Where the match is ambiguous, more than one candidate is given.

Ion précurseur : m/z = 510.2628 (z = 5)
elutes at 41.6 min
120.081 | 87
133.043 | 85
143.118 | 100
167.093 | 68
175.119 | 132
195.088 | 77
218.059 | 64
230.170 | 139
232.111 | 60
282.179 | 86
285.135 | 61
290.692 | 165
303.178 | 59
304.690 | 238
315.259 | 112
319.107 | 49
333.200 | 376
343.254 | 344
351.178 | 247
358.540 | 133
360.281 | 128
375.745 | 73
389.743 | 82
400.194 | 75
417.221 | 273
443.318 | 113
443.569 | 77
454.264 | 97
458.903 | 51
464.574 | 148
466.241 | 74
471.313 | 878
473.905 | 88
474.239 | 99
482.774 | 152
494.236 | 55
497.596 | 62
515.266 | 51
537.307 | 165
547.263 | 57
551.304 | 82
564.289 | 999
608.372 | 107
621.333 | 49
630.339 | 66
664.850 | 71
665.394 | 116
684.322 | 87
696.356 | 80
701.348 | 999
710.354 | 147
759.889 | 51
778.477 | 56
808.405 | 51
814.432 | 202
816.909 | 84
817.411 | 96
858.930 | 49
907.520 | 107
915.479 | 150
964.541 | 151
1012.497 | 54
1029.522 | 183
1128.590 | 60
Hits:
1. (tmt)-LQHGLEGHTGC(cam)VNTLHFNQR (near certain)
Modifications: a TMT 6/10/11-plex tag on the N-terminus and carbamidomethylation on C11 | Chemical formula: C106[13C]4H172N35[15N]O32S | Calculated mass: 2546.2764 Da | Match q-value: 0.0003 | Protein's organism: Mus musculus | Measured neutral mass: 2546.278 Da | Order not fixed by the main ion series: T9-G10
Annotated peaks:
y1+: 175.12
y2+: 303.18
y3+: 417.22
y4+: 564.29
y5+: 701.35
y5++: 351.18
y6+: 814.43
y7+: 915.48
y8+: 1029.52
y8++: 515.27
y9+: 1128.59
b1+: 343.25
b2+: 471.31
b3+: 608.37
b3++: 304.69
b4+: 665.39
b4++: 333.20
b5+: 778.48
b5++: 389.74
b6+: 907.52
b6++: 454.26
b7+: 964.54
b7++: 482.77
b8++: 551.30
b10++: 630.34
b11++: 710.35
b11+++: 473.91
b12++: 759.89
b13++: 816.91
y3-NH3+: 400.19
y4-NH3+: 547.26
y5-NH3+: 684.32
y8-NH3+: 1012.50
b10-H2O++: 621.33
a1+: 315.26
a2+: 443.32
internal HG-CO: 167.09
internal HG: 195.09
internal GC(cam): 218.06
internal HF: 285.14
internal TGC(cam): 319.11
internal NTLH: 466.24
F immonium: 120.08
C(cam) immonium: 133.04
intact tag: 230.17
b11+++ 13C: 474.24
b13++ 13C: 817.41

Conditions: The sample was sourced from Mus musculus. The sample: run type: fraction series; material: liver; genotype: Hlcs floxed; time: 24 h fasted; tmt mix: eGFP-injected control and iCre-injected Hlcs liver knockout; fraction: 3. The enzyme used for digestion was trypsin. Instrument and fragmentation method: Orbitrap Fusion Lumos, HCD.